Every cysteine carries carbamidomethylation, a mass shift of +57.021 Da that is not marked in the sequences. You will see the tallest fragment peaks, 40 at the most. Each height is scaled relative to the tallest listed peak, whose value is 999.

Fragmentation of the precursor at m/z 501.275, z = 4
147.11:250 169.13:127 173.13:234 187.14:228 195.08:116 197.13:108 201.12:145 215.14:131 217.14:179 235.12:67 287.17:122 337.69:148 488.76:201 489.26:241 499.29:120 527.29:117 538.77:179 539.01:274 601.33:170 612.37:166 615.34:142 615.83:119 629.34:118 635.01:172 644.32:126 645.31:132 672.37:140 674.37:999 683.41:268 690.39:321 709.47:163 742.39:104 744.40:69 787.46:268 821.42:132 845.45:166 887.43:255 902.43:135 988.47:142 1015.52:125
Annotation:
ion	m/z
y1	147.11
a2	173.13
b2	201.12
y6++	337.69
y16+++	601.33
y17+++	635.01
y6	674.37
y7	787.46
What it could be:
1. VTLEARNSSEKLPTELSK - 90%
Chemical formula: C85H148N24O31
Share of listed intensity explained: 32%
Cleavages seen: 5 of 17
From protein: Coilin (COIL, P38432)
Measured neutral mass: 2001.071 Da

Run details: Sample from Homo sapiens. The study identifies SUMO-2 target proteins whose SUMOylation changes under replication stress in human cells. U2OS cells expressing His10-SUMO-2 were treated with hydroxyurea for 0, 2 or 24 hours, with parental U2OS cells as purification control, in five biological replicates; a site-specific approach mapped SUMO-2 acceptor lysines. Recorded for this sample: strain: U2OS; treatment: untreated; time: 0 h; extract: His10-SUMO-2 conjugate purification (denaturing). Proteolysis was carried out with trypsin. MS/MS fragmentation: HCD.